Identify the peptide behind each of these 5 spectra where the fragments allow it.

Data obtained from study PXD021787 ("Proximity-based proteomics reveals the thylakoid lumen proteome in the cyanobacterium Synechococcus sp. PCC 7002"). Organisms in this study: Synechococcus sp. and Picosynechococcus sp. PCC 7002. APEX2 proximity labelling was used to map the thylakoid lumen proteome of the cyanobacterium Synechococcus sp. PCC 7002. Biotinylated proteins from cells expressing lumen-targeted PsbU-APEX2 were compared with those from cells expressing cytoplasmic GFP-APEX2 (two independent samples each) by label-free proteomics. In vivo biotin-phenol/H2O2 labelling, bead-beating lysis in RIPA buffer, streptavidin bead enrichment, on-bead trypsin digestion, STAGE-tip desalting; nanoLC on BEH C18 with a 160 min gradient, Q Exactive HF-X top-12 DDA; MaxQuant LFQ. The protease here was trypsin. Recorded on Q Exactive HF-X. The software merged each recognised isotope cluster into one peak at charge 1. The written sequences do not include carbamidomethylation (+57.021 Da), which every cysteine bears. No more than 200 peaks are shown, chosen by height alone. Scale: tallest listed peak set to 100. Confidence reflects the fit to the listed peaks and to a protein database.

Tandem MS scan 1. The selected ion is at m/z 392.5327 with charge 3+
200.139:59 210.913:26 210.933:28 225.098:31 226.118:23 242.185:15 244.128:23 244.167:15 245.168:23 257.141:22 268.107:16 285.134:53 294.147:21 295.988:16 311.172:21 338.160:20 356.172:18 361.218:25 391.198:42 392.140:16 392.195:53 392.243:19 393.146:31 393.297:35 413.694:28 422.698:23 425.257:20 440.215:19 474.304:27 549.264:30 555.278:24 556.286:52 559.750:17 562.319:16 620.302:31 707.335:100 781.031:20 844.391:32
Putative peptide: FAIHSADASTR
Estimated probability: 60%
Annotated peaks: 413.69 = y8-18^2, 422.70 = y8^2, 549.26 = y5, 556.29 = b5, 620.30 = y6, 707.34 = y7, 844.39 = y8

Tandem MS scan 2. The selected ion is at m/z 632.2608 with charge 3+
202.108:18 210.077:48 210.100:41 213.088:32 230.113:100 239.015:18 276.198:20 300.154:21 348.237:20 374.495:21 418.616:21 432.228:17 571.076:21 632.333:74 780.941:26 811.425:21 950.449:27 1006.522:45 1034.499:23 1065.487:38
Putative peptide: no confident match

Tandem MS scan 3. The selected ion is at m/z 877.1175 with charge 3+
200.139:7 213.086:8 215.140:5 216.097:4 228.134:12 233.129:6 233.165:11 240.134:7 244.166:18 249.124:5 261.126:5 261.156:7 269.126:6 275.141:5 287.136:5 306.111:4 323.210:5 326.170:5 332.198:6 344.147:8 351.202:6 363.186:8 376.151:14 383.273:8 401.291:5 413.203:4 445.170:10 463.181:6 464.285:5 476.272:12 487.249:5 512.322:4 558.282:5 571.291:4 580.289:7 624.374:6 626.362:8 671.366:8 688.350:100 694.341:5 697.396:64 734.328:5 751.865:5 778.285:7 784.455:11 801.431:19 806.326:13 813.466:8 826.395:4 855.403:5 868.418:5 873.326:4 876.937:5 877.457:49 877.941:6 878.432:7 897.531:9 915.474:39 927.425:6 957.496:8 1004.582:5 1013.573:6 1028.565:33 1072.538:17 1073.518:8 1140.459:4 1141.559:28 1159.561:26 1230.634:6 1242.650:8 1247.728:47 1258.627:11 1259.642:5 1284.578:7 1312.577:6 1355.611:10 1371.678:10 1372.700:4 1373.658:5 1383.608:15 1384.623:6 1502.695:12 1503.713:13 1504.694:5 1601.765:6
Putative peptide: RIIENAPYDSVEDVLNIPDLSEK
Estimated probability: 99%
Theoretical neutral mass: 2628.3283 Da
Precursor error: +0.9 ppm
Share of listed intensity explained: 53%
Order not fixed by the main ion series: R1-I3, P7-Y8, P18-D19, S21-K23
Annotated peaks: 200.14 = LN-28 internal, 213.09 = PD internal, 228.13 = LN internal, 326.17 = IPD internal, 363.19 = y3, 376.15 = PYD internal, 383.27 = b3, 413.20 = PDLS internal, 463.18 = PYDS internal, 476.27 = y4, 512.32 = b4, 571.29 = b10-18^2, 580.29 = b10^2, 626.36 = b5, 688.35 = y6, 694.34 = b12^2, 697.40 = b6, 751.87 = b13^2, 801.43 = y7, 915.47 = y8, 957.50 = b8, 1028.57 = y9, 1072.54 = b9, 1141.56 = b10-18, 1159.56 = b10, 1230.63 = a11, 1242.65 = y11, 1258.63 = b11, 1371.68 = y12, 1502.70 = b13, 1601.77 = b14

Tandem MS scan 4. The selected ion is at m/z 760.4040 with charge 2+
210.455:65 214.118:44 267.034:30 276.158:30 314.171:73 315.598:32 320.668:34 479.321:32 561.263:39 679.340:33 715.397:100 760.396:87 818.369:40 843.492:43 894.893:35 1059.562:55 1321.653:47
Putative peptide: VVDFSEKPTGEALK
Estimated probability: 90%
Theoretical neutral mass: 1518.7930 Da
Precursor error: +0.3 ppm
Share of listed intensity explained: 50%
Order not fixed by the main ion series: S5-E6, P8-K14
Annotated peaks: 314.17 = b3, 715.40 = y7, 760.40 = prec^2, 843.49 = y8, 1059.56 = y10, 1321.65 = y12

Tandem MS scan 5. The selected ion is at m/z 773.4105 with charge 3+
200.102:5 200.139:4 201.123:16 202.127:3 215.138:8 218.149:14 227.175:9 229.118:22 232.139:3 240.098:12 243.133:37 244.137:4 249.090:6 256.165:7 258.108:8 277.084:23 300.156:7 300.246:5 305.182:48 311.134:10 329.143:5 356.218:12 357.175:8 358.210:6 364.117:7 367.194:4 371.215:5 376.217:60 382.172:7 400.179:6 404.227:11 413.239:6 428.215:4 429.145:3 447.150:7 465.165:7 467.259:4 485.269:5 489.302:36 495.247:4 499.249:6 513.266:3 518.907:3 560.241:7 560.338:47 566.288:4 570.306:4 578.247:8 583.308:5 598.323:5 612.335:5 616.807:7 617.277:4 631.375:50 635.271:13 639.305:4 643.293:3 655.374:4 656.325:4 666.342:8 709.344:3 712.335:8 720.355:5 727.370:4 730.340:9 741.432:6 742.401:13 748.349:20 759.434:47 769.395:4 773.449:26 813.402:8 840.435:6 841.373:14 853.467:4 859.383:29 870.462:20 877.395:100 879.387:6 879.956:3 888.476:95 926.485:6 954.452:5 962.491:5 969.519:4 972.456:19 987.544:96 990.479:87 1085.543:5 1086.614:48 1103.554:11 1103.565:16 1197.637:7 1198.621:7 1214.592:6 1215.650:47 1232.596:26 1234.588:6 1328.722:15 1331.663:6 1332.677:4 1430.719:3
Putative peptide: M(+15.99)ESTLGLEIIEVVEQAAIASAK
Estimated probability: 99%
Theoretical neutral mass: 2317.2087 Da
Precursor error: +0.4 ppm
Share of listed intensity explained: 83%
Order not fixed by the main ion series: M1-E2, A21-K22
Annotated peaks: 200.10 = QA internal, 200.14 = y2-18, 201.12 = y2-17, 202.13 = y2-17 13C, 215.14 = TL internal, 218.15 = y2, 227.18 = II internal, 229.12 = EV internal, 240.10 = EQ-18 internal, 243.13 = LE internal, 244.14 = LE internal 13C, 249.09 = a2, 256.17 = AAI internal, 258.11 = EQ internal, 277.08 = b2, 300.16 = GLE internal, 305.18 = y3, 311.13 = EQA-18 internal, 329.14 = EQA internal, 356.22 = LEI internal, 357.18 = VEQ internal, 358.21 = y4-18, 364.12 = b3, 371.22 = y8-18^2, 376.22 = y4, 400.18 = EQAA internal, 413.24 = LGLE internal, 428.22 = VEQA internal, 447.15 = b4-18, 465.17 = b4, 485.27 = y10-18^2, 489.30 = y5, 560.24 = b5-18, 560.34 = y6, 578.25 = b5, 631.38 = y7, 635.27 = b6, 720.36 = a7, 730.34 = b7-18, 742.40 = y8-17, 748.35 = b7, 759.43 = y8, 813.40 = b8-64, 859.38 = b8-18, 870.46 = y9-18, 877.40 = b8, 888.48 = y9, 926.49 = b9-64, 987.54 = y10, 990.48 = b9, 1085.54 = b10-18, 1086.61 = y11, 1103.57 = b10, 1197.64 = y12-18, 1198.62 = y12-17, 1214.59 = b11-18, 1215.65 = y12, 1232.60 = b11, 1331.66 = b12, 1332.68 = b12 13C